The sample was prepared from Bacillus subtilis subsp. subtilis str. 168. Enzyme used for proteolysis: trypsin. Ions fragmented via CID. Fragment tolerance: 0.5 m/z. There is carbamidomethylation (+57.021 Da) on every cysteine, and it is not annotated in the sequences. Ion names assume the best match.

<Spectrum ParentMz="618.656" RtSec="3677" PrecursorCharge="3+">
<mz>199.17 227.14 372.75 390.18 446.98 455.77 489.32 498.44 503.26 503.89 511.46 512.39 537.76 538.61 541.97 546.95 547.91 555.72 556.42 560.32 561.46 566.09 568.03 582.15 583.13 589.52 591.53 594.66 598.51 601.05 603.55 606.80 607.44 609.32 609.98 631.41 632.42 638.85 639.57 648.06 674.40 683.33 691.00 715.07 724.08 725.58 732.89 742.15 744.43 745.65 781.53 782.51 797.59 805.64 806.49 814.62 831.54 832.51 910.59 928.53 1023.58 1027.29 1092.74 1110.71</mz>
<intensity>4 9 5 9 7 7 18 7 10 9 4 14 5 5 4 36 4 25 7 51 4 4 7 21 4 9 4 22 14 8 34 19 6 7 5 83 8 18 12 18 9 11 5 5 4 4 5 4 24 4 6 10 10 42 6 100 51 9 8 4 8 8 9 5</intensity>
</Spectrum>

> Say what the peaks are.
199.17 a2, 227.14 b2, 372.75 y8(2+), 390.18 y4, 489.32 y5, 503.26 b10-18(2+), 512.39 b10(2+), 546.95 b11-18(2+), 555.72 b11(2+), 560.32 y6, 561.46 y6 iso1, 603.55 b12-18(2+), 631.41 y7, 632.42 y7 iso1, 638.85 b13-18(2+), 648.06 b13(2+), 674.40 b14-18(2+), 683.33 b14(2+), 691.00 y15(2+), 732.89 b15(2+), 744.43 y8, 781.53 b7, 797.59 b16(2+), 805.64 y17-18(2+), 814.62 y17(2+), 831.54 y9, 832.51 y9 iso1, 1023.58 b10, 1110.71 b11

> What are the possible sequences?
LISCHLGNGASIAAVEGGK [almost certain, 99%]

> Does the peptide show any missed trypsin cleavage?
The peptide contains none.

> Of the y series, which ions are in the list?
y4, y5, y6, y7, y8, y9, y15 and y17.

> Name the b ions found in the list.
b2, b7, b10, b11, b13, b14, b15 and b16.

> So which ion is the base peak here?
At m/z 814.62 the ion is y17(2+), which denotes the last 17 residues (SCHLGNGASIAAVEGGK), charge 2+.